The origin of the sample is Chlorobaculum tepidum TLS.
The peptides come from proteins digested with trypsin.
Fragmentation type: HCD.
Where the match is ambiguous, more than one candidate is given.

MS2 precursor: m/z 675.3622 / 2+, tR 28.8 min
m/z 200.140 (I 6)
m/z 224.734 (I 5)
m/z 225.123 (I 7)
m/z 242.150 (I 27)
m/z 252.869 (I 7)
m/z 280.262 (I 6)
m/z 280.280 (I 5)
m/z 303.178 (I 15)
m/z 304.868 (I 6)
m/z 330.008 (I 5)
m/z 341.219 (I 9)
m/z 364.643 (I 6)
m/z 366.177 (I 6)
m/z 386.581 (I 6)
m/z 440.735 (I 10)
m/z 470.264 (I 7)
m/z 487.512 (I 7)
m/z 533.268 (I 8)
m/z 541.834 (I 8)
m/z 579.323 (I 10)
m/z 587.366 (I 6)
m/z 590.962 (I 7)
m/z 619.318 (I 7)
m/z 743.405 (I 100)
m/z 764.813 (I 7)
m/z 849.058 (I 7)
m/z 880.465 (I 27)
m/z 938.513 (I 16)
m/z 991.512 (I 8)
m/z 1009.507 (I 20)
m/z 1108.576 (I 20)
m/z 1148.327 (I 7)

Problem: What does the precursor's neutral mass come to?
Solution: The calculation (m/z − 1.00728) × 2 returns 1348.710 Da.

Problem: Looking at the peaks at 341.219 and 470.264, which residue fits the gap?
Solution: The gap amounts to 129.045; the matching residue is glutamate (E) at residue mass 129.043.

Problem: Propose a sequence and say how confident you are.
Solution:
1) IQVEHPITEQR, probability 0.99

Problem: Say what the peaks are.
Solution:
b2-NH3	225.12
b2	242.15
y2	303.18
b3	341.22
internal-VEH	366.18
y7 2+	440.74
b4	470.26
y4	533.27
y6	743.41
y7	880.47
y8	1009.51
y9	1108.58

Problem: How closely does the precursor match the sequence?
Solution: The expected m/z is 675.3622, making the error 0.0 ppm.